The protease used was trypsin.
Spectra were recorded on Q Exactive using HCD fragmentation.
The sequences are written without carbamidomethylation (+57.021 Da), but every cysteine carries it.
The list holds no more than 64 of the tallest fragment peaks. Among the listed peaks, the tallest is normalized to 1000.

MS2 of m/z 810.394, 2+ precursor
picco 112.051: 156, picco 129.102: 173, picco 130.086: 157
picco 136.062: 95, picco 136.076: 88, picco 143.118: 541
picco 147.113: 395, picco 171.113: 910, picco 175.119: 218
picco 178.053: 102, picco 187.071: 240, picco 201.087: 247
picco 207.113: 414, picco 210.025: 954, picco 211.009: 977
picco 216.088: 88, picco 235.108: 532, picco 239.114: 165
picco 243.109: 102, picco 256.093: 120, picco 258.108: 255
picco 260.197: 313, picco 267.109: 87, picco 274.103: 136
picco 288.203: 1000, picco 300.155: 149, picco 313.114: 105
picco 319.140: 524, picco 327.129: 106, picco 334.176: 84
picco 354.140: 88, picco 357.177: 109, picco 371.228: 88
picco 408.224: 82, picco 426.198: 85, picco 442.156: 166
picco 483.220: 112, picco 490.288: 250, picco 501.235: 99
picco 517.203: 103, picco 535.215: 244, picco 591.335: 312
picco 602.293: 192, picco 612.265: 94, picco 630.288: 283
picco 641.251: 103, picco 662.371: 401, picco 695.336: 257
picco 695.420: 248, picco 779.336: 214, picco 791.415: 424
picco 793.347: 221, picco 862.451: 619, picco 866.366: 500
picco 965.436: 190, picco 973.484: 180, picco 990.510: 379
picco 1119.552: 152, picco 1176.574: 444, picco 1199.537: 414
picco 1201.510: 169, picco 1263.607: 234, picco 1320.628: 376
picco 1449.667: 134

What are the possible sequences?
1. VAEGSGEQAEATTEIK, probability 99%

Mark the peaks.
129.102 → y1-H2O
130.086 → y1-NH3
143.118 → a2
147.113 → y1
171.113 → b2
256.093 → internal-EGS-H2O
258.108 → internal-AEG
260.197 → y2
274.103 → internal-EGS
300.155 → b3
357.177 → b4
371.228 → y3-H2O
426.198 → b5-H2O
483.220 → b6-H2O
490.288 → y4
501.235 → b6
591.335 → y5
612.265 → b7-H2O
662.371 → y6
791.415 → y7
862.451 → y8
973.484 → y9-NH3
990.510 → y9
1119.552 → y10
1176.574 → y11
1263.607 → y12
1320.628 → y13
1449.667 → y14

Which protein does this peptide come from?
PH domain-containing protein (PLOB_00000436, A0ABN8MN50), residues 171 to 186.

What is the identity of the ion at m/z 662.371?
m/z 662.371: y6, the last 6 residues (ATTEIK), charge 1+.

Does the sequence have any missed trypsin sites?
None were missed.

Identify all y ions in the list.
y1, y2, y4, y5, y6, y7, y8, y9, y10, y11, y12, y13 and y14.